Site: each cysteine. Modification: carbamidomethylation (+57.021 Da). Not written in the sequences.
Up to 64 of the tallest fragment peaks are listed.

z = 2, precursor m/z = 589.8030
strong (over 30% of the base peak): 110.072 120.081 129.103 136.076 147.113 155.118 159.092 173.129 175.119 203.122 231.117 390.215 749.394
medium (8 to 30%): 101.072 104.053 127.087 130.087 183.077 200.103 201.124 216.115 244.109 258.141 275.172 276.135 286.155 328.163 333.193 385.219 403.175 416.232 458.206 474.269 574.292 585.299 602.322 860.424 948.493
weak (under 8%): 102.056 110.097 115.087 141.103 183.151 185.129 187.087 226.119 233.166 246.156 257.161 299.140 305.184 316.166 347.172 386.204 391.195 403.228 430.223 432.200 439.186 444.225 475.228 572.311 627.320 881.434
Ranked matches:
#1 VMAQFQAQQK (very high)
Mods: none; Chemical formula: C51H83N15O15S; Calculated mass: 1177.5914 Da; Precursor error: +0.1 ppm; Matched intensity: 45%; Backbone bonds with an ion: 7 of 9; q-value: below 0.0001; Observed mass: 1177.591 Da; Order taken from the database: V1-M2, A3-Q4
Explained peaks: {"203.122": "a2", "129.103": "y1-H2O", "147.113": "y1", "231.117": "b2", "120.081": "immonium F", "749.394": "y6", "101.072": "immonium Q", "474.269": "y4", "258.141": "y2-NH3", "948.493": "y8", "130.087": "y1-NH3", "104.053": "immonium M", "860.424": "y7-NH3", "602.322": "y5", "328.163": "int(QAQ)", "385.219": "y3-H2O", "275.172": "y2", "585.299": "y5-NH3", "386.204": "y3-NH3", "347.172": "int(AQF)", "475.228": "int(AQFQ)", "257.161": "y2-H2O", "403.228": "y3"}

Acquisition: Derived from Neurospora crassa. Recorded for this sample: strain: FGSC 2489; genotype: wild type; medium: Vogel's salts, pre-grown on 2% sucrose; treatment: cellobiose; dose: 0.5%; time: 2 minute. Peptides were generated by digestion with trypsin. MS used: Q Exactive.